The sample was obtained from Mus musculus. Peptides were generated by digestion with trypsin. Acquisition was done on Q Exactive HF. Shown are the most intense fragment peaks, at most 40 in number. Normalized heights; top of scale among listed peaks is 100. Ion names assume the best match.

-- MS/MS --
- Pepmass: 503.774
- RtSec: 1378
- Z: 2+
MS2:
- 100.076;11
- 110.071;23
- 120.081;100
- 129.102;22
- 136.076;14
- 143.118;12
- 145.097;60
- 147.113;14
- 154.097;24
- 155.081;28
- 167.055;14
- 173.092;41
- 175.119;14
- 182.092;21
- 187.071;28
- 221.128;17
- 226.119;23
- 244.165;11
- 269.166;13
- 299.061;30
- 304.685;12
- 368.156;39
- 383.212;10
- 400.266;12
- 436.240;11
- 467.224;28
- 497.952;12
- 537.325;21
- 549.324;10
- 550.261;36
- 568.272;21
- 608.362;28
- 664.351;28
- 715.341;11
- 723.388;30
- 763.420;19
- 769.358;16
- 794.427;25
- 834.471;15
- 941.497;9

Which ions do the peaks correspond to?
147.113: y1 | 436.240: y4 | 549.324: y5 | 664.351: y6 | 763.420: y7 | 173.092: b2 | 129.102: y1-H2O | 155.081: b2-H2O | 226.119: b3-H2O | 145.097: a2

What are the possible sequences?
ATAVDITTSK, 0.99

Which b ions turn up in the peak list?
b2.

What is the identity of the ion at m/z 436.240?
That peak, m/z 436.240, is y4: the last 4 residues (TTSK), charge 1+.

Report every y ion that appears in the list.
y1, y4, y5, y6 and y7.

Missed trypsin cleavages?
The peptide contains none.